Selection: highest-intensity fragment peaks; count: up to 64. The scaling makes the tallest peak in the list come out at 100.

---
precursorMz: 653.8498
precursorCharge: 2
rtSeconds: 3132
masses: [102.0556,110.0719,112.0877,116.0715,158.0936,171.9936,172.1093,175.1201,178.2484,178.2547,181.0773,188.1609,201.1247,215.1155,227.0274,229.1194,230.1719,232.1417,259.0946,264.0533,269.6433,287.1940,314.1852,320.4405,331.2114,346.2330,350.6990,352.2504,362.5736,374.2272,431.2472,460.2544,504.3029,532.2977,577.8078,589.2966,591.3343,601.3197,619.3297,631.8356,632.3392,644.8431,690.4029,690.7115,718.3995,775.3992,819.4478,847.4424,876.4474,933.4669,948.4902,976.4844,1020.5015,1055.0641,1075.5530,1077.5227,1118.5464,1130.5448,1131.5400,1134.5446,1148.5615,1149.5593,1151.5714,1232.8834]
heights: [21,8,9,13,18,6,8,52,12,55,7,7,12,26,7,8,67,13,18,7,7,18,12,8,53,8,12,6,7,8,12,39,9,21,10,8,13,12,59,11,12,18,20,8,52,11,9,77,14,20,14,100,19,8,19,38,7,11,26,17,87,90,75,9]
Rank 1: [+229.1629]-GSGTSVQ[+0.9840]EVGR
Chance of being right: 0.99
Precursor mass error: +9.4 ppm
Matched intensity: 60%
Cleavages seen: 10 of 10
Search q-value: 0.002
Protein: Signal recognition particle protein (ffh, B8FRL7)
Observed mass: 1305.685 Da
Order not shown by the fragments: none
Ion assignments:
- y1, 175.1201
- y2, 232.1417
- y3, 331.2114
- y4, 460.2544
- y5, 589.2966
- y7, 775.3992
- y8, 876.4474
- y9, 933.4669
- y10, 1020.5015
- b1, 287.1940
- b2, 374.2272
- b3, 431.2472
- b4, 532.2977
- b5, 619.3297
- b6, 718.3995
- b7, 847.4424
- b8, 976.4844
- b9, 1075.5530
- y1-NH3, 158.0936
- y2-NH3, 215.1155
- y3-NH3, 314.1852
- b5-H2O, 601.3197
- a2, 346.2330
- a4, 504.3029
- a5, 591.3343
- a6, 690.4029
- a7, 819.4478
- a8, 948.4902
- precursor-H2O²⁺, 644.8431
- VQ[+0.9840]-CO internal, 201.1247
- VQ[+0.9840] internal, 229.1194
- Q[+0.9840]E internal, 259.0946
- imm. E, 102.0556
- imm. R-NH3, 112.0877
- whole tag, 230.1719

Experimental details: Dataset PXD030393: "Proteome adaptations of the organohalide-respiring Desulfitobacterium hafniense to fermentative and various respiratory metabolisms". Sample origin: Desulfitobacterium hafniense DCB-2. Recorded for this sample: strain: DCB-2; material: cells; extract: OFF-Gel peptide fraction; fraction: 02. The proteins had been digested by trypsin. Mass spectrometer: Orbitrap Fusion Lumos. Fragmentation method: HCD.